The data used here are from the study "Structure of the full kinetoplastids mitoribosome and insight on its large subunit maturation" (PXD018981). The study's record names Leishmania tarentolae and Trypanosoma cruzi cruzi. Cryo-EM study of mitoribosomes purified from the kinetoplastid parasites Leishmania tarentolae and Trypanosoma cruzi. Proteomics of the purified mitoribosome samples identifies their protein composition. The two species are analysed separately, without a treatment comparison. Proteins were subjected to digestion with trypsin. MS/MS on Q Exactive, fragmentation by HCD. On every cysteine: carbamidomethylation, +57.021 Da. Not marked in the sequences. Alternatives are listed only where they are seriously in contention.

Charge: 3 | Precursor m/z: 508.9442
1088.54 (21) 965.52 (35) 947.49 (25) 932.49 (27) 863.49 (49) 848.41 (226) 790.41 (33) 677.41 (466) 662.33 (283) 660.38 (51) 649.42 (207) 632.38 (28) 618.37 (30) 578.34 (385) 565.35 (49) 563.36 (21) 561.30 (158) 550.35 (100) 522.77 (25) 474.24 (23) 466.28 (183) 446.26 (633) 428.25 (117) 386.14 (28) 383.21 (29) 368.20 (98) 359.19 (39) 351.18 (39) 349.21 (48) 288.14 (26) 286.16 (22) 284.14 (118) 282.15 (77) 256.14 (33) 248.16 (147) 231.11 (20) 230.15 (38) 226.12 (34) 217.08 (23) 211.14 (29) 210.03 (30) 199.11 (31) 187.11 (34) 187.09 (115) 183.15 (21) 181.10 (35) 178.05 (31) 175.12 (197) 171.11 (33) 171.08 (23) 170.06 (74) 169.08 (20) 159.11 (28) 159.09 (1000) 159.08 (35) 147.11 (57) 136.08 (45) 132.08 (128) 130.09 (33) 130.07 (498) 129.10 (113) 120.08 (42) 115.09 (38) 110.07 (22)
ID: NPRPLVWTDPTTK (almost certain)
Modified residues: none
Elemental formula: C69H109N19O20
Calculated monoisotopic mass: 1523.8096 Da
Matched intensity: 65%
Cleavages seen: 8 of 12
Taxon: Leishmania tarentolae
Assignments: 129.10 y1-H2O; 130.09 y1-NH3; 147.11 y1; 159.09 W immonium; 171.11 int(PT-CO); 181.10 int(PT-H2O); 183.15 int(PL-CO); 199.11 int(PT); 211.14 int(PL); 217.08 int(TD); 230.15 y2-H2O; 248.16 y2; 286.16 int(VW); 288.14 int(WT); 349.21 y3; 351.18 b3-NH3; 368.20 b3; 428.25 y4-H2O; 446.26 y4; 550.35 a5; 563.36 int(PRPLV); 578.34 b5; 649.42 a6; 660.38 b6-NH3; 662.33 y6; 677.41 b6; 848.41 y7; 863.49 b7; 947.49 y8